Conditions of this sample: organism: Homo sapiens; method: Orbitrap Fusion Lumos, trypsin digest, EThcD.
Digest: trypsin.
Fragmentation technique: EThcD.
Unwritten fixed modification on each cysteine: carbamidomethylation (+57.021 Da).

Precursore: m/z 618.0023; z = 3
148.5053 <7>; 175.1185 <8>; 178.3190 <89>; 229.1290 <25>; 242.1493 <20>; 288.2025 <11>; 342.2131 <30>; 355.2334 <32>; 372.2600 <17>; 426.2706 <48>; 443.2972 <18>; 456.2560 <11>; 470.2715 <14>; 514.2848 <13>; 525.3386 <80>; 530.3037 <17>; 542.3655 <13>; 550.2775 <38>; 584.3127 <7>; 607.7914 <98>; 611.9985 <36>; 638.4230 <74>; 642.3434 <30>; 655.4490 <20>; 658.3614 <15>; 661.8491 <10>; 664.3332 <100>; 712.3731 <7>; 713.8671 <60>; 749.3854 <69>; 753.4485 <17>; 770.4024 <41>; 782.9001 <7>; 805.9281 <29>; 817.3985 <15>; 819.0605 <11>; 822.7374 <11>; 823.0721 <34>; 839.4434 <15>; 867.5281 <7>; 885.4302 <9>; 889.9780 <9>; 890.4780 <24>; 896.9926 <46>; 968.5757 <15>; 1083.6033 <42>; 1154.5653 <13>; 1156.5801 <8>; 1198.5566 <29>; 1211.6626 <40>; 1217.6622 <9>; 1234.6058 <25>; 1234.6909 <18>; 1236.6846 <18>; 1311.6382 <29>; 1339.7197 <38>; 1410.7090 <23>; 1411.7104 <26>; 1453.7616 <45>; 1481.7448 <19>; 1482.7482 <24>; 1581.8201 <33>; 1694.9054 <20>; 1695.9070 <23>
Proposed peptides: {"GALLAVLDPTDQQNQLR": "99%"}
Precursor error: +0.0 ppm; Cleavages seen: 15 of 16
Labelled peaks: 175.1185 (y1 +R); 288.2025 (y2 +L); 530.3037 (y4 +NQ); 658.3614 (y5 +Q); 550.2775 (y9++); 607.7914 (y10++ +D); 664.3332 (y11++ +L); 713.8671 (y12++ +V); 749.3854 (y13++ +A); 805.9281 (y14++ +L); 514.2848 (z4); 642.3434 (z5 +Q); 770.4024 (z6 +Q); 885.4302 (z7 +D); 1198.5566 (z10 +DPT); 1311.6382 (z11 +L); 1410.7090 (z12 +V); 1481.7448 (z13 +A); 889.9780 (z16++ +ALL); 242.1493 (b3 +GAL); 355.2334 (b4 +L); 426.2706 (b5 +A); 525.3386 (b6 +V); 638.4230 (b7 +L); 753.4485 (b8 +D); 372.2600 (c4); 443.2972 (c5 +A); 542.3655 (c6 +V); 655.4490 (c7 +L); 867.5281 (c9 +DP); 968.5757 (c10 +T); 1083.6033 (c11 +D); 1211.6626 (c12 +Q); 1339.7197 (c13 +Q); 1453.7616 (c14 +N); 1581.8201 (c15 +Q); 1694.9054 (c16 +L); 1411.7104 (z12+H); 1482.7482 (z13+H); 611.9985 (prec-H2O+++); 1695.9070 (c16 iso1)